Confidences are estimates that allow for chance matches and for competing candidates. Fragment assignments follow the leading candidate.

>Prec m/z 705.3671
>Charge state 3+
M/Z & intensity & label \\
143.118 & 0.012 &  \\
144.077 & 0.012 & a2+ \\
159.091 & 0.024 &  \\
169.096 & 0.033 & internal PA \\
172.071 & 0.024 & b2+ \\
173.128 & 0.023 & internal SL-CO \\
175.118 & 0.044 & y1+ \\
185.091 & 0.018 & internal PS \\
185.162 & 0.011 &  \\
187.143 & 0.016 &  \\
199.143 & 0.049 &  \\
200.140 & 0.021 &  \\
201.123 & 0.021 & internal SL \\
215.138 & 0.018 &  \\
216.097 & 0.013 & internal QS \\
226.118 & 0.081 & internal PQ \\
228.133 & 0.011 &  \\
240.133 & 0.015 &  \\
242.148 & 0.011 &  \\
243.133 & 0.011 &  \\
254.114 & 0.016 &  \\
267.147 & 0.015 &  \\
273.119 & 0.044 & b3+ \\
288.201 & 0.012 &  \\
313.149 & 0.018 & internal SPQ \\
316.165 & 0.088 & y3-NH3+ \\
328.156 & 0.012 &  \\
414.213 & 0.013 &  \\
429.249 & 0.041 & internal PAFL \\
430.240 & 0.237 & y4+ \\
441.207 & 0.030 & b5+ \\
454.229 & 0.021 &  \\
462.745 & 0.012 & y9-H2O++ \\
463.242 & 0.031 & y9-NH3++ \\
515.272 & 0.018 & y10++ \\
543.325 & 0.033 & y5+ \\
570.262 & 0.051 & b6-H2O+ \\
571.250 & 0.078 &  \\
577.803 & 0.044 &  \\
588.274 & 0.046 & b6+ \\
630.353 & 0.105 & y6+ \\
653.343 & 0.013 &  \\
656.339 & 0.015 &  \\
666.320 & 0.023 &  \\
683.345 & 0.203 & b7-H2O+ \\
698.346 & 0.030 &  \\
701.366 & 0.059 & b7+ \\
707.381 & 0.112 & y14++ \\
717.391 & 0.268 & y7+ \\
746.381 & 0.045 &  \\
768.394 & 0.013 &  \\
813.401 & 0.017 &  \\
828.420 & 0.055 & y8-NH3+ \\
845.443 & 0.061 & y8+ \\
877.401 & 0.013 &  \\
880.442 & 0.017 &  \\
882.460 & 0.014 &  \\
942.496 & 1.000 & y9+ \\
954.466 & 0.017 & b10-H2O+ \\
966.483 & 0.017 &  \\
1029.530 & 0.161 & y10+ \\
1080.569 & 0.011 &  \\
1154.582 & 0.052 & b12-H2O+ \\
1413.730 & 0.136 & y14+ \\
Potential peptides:
* (+57.02)-GGTPAFLPSSLSPQSSLPASR (prob. 0.40)
Precursor neutral mass: 2113.079 Da

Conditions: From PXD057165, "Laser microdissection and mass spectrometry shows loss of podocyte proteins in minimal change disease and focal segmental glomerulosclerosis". The sample comes from Homo sapiens. Recorded for this sample: material: kidney glomeruli (laser-microdissected, FFPE biopsy); clinical group: control (time zero kidney transplant). Digest: trypsin. Spectra were acquired on Q Exactive.